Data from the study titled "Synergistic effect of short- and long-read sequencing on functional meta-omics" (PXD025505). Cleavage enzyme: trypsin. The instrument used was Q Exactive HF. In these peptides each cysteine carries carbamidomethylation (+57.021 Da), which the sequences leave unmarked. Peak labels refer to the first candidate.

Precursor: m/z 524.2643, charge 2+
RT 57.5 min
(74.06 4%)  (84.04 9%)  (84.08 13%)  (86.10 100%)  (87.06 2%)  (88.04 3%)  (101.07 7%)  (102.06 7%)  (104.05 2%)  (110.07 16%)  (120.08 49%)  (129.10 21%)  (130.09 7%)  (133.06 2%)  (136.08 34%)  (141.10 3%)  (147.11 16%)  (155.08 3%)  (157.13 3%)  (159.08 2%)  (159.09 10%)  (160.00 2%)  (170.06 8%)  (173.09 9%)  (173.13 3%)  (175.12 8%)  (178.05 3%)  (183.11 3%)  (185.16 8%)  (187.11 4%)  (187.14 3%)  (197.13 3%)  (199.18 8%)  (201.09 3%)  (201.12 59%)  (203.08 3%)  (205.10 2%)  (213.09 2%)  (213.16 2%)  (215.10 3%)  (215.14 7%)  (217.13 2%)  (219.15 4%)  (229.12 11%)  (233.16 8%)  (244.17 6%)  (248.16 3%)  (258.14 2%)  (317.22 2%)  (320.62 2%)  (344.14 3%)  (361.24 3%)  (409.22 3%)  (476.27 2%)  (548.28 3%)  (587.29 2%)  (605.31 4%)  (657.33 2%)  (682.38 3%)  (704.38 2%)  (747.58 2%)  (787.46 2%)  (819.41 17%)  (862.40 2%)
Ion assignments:
- y1 +K, 147.11
- y2 +T, 248.16
- y3 +L, 361.24
- y4 +D, 476.27
- y5 +E, 605.31
- y6 +V, 704.38
- y7 +D, 819.41
- b2 +DI, 229.12
- b3 +D, 344.14
- y1-H2O, 129.10
- y1-NH3, 130.09
- a1, 88.04
- a2, 201.12
- DV-CO internal, 187.11
- LT-CO internal, 187.14
- LT-H2O internal, 197.13
- DV internal, 215.10
- LT internal, 215.14
- imm T, 74.06
- imm E-H2O, 84.04
- imm K-NH3, 84.08
- imm L/I, 86.10
- imm E, 102.06
Best match: DIDVEDLTK
Posterior probability: 99%
Mods: none | Formula: C44H74N10O19 | Calculated mass: 1046.5132 Da | Bond coverage: 7 of 8 | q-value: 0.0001 | Neutral mass: 1046.514 Da | Residues the ladder does not order: D1-I2